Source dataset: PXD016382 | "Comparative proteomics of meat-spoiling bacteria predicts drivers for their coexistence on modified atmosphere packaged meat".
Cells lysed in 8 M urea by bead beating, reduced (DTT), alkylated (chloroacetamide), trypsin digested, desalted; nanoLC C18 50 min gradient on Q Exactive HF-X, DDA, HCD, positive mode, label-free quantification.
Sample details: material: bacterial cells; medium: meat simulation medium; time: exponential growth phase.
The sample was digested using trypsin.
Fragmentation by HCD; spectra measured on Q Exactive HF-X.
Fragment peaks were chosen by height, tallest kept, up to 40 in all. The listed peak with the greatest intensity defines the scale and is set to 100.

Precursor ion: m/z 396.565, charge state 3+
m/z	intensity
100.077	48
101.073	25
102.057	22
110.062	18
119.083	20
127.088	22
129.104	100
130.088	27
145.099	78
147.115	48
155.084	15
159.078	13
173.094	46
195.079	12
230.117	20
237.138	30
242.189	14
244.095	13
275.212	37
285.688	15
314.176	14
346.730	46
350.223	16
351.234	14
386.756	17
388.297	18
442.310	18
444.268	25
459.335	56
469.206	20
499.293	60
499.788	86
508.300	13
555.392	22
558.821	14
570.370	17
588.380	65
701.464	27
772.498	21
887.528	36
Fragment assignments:
y1	147.115
y2	275.212
y3	388.297
y4	459.335
y5	588.380
y6	701.464
y6^2	351.234
y7	772.498
y7^2	386.756
y8	887.528
y8^2	444.268
y9^2	508.300
y10^2	558.821
b2	173.094
y1-H2O	129.104
y1-NH3	130.088
y4-NH3	442.310
y5-H2O	570.370
y5-H2O^2	285.688
y9-H2O^2	499.293
y9-NH3^2	499.788
b2-H2O	155.084
b5-H2O	469.206
a2	145.099
int. TQ	230.117
int. LK	242.189
int. QD	244.095
int. ALE	314.176
imm(Q)	101.073
imm(E)	102.057
Peptide candidates:
1. ATQDALEALKK | very strong, 99%
Mods: none
Elemental formula: C51H90N14O18
Monoisotopic mass: 1186.6558 Da
Bond coverage: 10 of 10
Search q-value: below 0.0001
Measured neutral mass: 1186.673 Da